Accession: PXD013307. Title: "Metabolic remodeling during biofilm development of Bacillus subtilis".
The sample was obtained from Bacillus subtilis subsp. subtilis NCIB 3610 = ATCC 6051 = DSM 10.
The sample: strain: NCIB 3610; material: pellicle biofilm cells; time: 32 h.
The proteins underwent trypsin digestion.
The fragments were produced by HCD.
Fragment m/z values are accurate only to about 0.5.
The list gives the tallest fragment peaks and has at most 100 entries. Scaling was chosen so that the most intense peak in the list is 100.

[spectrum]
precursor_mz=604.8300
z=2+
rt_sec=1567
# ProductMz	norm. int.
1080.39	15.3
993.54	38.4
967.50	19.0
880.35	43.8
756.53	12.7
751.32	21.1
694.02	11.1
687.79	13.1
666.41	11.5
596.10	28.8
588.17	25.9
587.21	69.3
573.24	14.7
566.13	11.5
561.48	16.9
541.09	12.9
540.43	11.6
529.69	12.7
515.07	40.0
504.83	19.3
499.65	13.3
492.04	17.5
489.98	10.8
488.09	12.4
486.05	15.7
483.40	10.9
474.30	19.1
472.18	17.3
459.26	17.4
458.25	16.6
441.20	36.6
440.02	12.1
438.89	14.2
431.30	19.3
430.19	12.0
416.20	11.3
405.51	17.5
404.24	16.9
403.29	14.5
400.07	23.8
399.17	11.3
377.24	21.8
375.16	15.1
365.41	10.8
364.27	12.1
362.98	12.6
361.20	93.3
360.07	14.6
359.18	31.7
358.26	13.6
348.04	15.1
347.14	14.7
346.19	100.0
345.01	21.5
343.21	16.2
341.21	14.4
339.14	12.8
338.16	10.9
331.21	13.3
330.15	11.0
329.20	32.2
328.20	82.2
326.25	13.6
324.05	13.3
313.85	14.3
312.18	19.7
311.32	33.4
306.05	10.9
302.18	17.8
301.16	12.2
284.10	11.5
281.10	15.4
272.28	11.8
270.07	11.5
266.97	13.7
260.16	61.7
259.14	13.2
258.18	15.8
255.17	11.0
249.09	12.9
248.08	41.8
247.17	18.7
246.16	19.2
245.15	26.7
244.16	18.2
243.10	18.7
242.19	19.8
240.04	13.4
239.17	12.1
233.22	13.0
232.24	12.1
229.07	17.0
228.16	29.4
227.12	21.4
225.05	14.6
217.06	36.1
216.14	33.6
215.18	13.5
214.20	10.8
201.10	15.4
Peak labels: 587.21: b5-H2O+ or y5-NH3+, 880.35: y7+, 248.08: y2+, 993.54: y8+, 441.20: b4-NH3+ or y7++, 216.14: b2+, 311.32: b3-H2O+, 596.10: parent-H2O++, 377.24: y3+, 751.32: y6+, 458.25: b4+, 301.16: a3+, 430.19: a4+
Putative peptide: SKLEFVQETK (0.99)
Molecular formula: C54H89N13O18; Theoretical neutral mass: 1207.6449 Da; Precursor error: +0.5 ppm; Bonds covered: 5 of 9; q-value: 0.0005; Protein match: UPF0310 protein YdcG (ydcG, P96624); Organism: Bacillus subtilis; Order taken from the database: S1-K2, F5-Q7, T9-K10